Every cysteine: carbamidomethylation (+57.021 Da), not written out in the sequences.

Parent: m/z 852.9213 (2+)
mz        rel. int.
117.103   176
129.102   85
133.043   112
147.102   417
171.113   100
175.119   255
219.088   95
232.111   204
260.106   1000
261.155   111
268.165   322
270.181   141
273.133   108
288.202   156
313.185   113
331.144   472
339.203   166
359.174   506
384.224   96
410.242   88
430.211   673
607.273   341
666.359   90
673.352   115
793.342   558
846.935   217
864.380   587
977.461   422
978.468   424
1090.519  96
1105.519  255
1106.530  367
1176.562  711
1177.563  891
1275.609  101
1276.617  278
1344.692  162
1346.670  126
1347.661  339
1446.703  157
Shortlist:
* VCVAVAQLAGEGGSGSSR (99%)
PTMs: only the fixed ones; Theoretical neutral mass: 1703.8261 Da; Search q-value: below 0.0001; From protein: SRCR domain-containing protein (CHLRE_05g240700v5, A0A2K3DT68); Residues: 1448-1465; Taxon: Chlamydomonas reinhardtii; Precursor neutral mass: 1703.828 Da; Order not fixed by the main ion series: V1-C2, G10-E11, G12-S17
Fragment matches: 260.106 = b2, 1177.563 = y13+i, 1176.562 = y13, 430.211 = b4, 864.380 = y10, 793.342 = y9, 359.174 = b3, 331.144 = CVA internal, 978.468 = y11+i, 977.461 = y11, 607.273 = y7, 175.119 = y1, 1105.519 = y12, 232.111 = a2, 270.181 = VAV internal, 1346.670 = y15, 313.185 = AQL internal, 133.043 = C(cam) immonium, 171.113 = VA internal, 384.224 = AQLA internal

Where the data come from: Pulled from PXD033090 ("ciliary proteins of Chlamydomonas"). Organism: Chlamydomonas reinhardtii. Sample conditions: strain: 21gr (CC-1690, mt+); genotype: wild type; material: cilia. enzyme=trypsin. Data were collected with HCD fragmentation on Q Exactive HF.